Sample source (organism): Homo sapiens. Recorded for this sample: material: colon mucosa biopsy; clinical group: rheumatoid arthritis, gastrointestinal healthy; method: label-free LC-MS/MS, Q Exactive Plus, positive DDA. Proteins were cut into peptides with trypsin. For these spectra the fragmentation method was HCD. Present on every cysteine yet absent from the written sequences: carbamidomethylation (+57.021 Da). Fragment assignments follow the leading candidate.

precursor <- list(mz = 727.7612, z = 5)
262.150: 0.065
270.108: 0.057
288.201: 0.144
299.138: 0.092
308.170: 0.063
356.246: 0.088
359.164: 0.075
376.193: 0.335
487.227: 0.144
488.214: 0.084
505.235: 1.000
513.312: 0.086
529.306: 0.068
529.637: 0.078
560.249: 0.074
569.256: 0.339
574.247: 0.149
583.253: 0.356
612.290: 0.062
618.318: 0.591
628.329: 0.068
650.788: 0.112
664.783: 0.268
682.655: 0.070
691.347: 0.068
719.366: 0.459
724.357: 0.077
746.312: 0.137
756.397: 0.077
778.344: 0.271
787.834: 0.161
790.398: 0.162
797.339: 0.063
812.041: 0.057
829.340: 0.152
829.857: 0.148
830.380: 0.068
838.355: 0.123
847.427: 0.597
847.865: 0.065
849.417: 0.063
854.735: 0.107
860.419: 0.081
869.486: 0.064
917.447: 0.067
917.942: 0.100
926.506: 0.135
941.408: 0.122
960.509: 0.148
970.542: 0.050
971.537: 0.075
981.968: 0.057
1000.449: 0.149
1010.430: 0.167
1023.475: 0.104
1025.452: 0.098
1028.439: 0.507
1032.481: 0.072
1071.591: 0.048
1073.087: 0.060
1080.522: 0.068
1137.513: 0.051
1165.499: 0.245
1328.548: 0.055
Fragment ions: [(262.15, "y2"), (376.19, "y3"), (505.24, "y4"), (618.32, "y5"), (719.37, "y6"), (790.40, "y7"), (847.43, "y8"), (960.51, "y9"), (529.31, "y14+++"), (971.54, "y17++"), (778.34, "b8"), (941.41, "b9"), (1028.44, "b10"), (1165.50, "b11"), (583.25, "b11++"), (664.78, "b12++"), (746.31, "b13++"), (1025.45, "b18++"), (812.04, "b21+++"), (854.74, "b22+++"), (359.16, "y3-NH3"), (487.23, "y4-H2O"), (1010.43, "b10-H2O"), (574.25, "b11-H2O++"), (787.83, "b14-H2O++"), (838.36, "b15-H2O++"), (1000.45, "a10"), (724.36, "prec-NH3^5"), (513.31, "internal LRDK"), (529.64, "y14+++ M+1")]
Proposed sequence: [-17.0265]-QGPGPSRDYSHYYTTIQDLRDKILGATIENSR, probability 99%
Modified residues: cyclisation to pyroglutamate on the N-terminus; From protein: Keratin, type I cytoskeletal 19 (KRT19, P08727); Neutral mass: 3633.770 Da; Order taken from the database: Q1-D8, I16-D18, L19-D21, S31-R32